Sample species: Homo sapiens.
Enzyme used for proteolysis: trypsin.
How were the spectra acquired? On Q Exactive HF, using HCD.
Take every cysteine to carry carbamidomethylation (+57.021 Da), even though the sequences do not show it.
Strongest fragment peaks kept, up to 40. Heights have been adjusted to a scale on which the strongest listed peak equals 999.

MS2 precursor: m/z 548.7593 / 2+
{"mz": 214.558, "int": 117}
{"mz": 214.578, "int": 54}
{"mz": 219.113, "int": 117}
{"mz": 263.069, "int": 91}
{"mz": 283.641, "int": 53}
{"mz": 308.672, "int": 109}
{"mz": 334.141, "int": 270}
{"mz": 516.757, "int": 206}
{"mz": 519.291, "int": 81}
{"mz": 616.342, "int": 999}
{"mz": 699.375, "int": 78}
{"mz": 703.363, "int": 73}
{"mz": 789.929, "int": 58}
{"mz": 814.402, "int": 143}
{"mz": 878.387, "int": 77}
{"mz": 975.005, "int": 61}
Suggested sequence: FADM[Oxidation]PGK[Lactyl]SR (confidence 0.85)
Chemical formula: C46H73N13O16S
Error: +2.0 ppm
Explained intensity: 81%
Backbone bonds with an ion: 4 of 8
From protein: WW domain-binding protein 11 (WBP11, Q9Y2W2)
Observed mass: 1095.504 Da
Stretches of unproven order: F1-A2, G6-R9
Interpreted peaks: b2 (219.113), int DM[Oxidation] (263.069), y5^2 (308.672), b3 (334.141), precursor-CH4SO^2 (516.757), y4 (519.291), y5 (616.342), y6-CH4SO (699.375), y7-CH4SO (814.402)